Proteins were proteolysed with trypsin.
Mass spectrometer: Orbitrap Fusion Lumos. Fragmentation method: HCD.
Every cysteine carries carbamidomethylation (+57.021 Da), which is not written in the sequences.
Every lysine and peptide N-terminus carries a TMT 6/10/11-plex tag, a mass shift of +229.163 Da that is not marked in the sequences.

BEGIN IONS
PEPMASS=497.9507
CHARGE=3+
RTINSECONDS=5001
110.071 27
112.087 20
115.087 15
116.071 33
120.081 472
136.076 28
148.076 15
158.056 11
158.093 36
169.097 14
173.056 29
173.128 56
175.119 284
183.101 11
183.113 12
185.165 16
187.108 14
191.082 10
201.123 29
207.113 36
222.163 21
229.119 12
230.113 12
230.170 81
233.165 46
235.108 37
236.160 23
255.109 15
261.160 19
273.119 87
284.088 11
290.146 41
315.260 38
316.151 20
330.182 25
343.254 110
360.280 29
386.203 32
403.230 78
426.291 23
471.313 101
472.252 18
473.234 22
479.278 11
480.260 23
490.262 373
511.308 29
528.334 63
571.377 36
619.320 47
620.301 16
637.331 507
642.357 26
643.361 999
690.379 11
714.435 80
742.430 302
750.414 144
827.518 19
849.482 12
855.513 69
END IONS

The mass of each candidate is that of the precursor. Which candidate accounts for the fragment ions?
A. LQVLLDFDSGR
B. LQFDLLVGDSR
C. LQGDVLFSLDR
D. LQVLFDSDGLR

LQGDVLFSLDR, option C.

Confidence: 0.99
Annotation:
mz,ion
175.119,y1
290.146,y2
403.230,y3
490.262,y4
637.331,y5
750.414,y6
849.482,y7
343.254,b1
471.313,b2
528.334,b3
643.361,b4
742.430,b5
855.513,b6
158.093,y1-NH3
273.119,y2-NH3
386.203,y3-NH3
472.252,y4-H2O
473.234,y4-NH3
619.320,y5-H2O
620.301,y5-NH3
511.308,b3-NH3
315.260,a1
714.435,a5
827.518,a6
173.056,int. GD
173.128,int. SL-CO
183.113,int. SL-H2O
201.123,int. SL
207.113,int. FS-CO
229.119,int. LD
233.165,int. LF-CO
235.108,int. FS
261.160,int. LF
316.151,int. SLD
112.087,imm R-NH3
120.081,imm F
230.170,intact tag